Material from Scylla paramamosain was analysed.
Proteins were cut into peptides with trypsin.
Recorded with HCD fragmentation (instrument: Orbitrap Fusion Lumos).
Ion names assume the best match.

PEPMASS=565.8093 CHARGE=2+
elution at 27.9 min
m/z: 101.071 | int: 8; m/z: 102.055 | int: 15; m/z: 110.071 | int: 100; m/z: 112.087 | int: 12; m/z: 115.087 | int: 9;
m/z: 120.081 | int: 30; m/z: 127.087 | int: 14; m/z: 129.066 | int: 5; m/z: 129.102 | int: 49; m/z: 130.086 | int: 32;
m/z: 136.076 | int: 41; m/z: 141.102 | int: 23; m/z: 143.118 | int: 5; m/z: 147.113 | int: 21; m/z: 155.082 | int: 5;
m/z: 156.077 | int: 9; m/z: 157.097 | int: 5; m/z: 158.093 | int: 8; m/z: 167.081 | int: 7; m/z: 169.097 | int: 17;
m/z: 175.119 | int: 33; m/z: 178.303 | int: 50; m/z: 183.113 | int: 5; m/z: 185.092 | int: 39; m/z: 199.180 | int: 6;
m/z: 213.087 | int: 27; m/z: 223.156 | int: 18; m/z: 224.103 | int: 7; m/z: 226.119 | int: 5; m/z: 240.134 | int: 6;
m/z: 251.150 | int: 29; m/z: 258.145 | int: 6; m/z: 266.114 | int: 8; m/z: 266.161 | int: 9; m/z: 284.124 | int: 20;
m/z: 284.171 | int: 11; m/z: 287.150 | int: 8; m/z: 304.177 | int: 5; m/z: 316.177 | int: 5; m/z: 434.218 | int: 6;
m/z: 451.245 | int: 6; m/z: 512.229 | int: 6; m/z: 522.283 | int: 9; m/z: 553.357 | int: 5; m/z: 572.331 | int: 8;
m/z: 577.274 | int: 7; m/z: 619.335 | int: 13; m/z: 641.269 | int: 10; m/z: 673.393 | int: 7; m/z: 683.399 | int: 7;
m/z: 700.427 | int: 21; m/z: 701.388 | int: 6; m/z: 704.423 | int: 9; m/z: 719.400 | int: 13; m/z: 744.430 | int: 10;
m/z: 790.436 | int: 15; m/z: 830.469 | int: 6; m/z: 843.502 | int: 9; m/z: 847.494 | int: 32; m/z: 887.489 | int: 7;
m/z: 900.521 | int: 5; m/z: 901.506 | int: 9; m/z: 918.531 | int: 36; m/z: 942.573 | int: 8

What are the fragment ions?
147.11 y1+ | 284.17 y2+ | 553.36 y4+ | 700.43 y5+ | 847.49 y6+ | 918.53 y7+ | 213.09 b2+ | 284.12 b3+ | 129.10 y1-H2O+ | 130.09 y1-NH3+ | 266.16 y2-H2O+ | 683.40 y5-NH3+ | 830.47 y6-NH3+ | 901.51 y7-NH3+ | 266.11 b3-H2O+ | 185.09 a2+ | 141.10 internal PA-CO | 169.10 internal PA | 223.16 internal LH-CO | 251.15 internal LH | 304.18 internal FR | 451.25 internal FFR | 522.28 internal AFFR | 619.34 internal PAFFR | 110.07 imm(H) | 112.09 imm(R-NH3) | 120.08 imm(F)

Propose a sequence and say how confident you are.
DPAFFRLHK
Conf.: confident